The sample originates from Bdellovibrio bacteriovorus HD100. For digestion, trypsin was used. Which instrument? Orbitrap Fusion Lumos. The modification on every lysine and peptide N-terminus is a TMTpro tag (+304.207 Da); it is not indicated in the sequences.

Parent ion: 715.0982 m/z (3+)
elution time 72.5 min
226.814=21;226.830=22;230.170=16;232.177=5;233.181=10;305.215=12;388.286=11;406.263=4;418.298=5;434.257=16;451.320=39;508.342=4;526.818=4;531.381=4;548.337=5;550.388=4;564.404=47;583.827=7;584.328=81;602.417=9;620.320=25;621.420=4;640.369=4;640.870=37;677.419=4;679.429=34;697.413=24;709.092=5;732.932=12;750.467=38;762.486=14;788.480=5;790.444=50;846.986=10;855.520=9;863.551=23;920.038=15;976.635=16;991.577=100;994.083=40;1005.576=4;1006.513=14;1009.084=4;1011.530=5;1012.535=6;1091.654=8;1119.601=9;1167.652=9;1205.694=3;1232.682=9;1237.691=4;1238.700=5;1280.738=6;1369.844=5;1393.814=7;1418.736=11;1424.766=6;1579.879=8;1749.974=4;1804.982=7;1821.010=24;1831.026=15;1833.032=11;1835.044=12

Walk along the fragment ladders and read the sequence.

A neutral mass of 2142.273 Da follows from the precursor at m/z 715.0982 with charge 3+.

y series read C-terminus first; origin at water plus a proton (19.018):
y1 451.320: +432.302 = K(+304.21)
y2 564.404: +113.084 = L/I
y3 679.429: +115.025 = D
y4 750.467: +71.038 = A
y5 863.551: +113.084 = L/I
y6 976.635: +113.084 = L/I
y7 1091.654: +115.019 = D
Final y -> MH+: 1051.63 = a gap of unknown composition

Reading from the N-terminal end, the b series starts at a proton (1.007):
b1 434.257: +433.250 = E with the terminal +304.21
b(n) 620.320: +186.063 = a gap (could be W, or A + D, or E + G, in either order)
b(n) 1167.652: +547.332 = a gap (could be D + K(+304.21), in either order)
b(n) 1280.738: +113.086 = L/I
b(n) 1393.814: +113.076 = L/I
b(n) 1579.879: +186.065 = a gap (could be W, or A + D, or E + G, in either order)
From the final b ion to the full peptide (MH+, water subtracted): 545.39 = a gap (could be K(+304.21) + L/I, in either order)

Given the precursor mass, the b ion at 620.320 and the y ion at 1091.654 break bonds that are 432.31 apart: K(+304.21)

Combined: E<gap 186.063>KDLLADLK. These steps give only the mass of each gap. Each L may be isoleucine.

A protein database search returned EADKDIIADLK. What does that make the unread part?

AD accounts for the 186.063 gap (calc. 186.064).
Whole peptide: calculated 2142.272 Da, measured 2142.273.

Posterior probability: 99%
Fragment matches:
305.215: whole tag
406.263: a1
434.257: b1
451.320: y1
526.818: b4++
548.337: internal-DK
564.404: y2
584.328: b5++
620.320: b3
640.870: b6++
679.429: y3
697.413: b7++
709.092: precursor-H2O+++
732.932: b8++
750.467: y4
762.486: y8++
790.444: b9++
846.986: b10++
855.520: y10++
863.551: y5
976.635: y6
1091.654: y7
1167.652: b5
1280.738: b6
1393.814: b7
1579.879: b9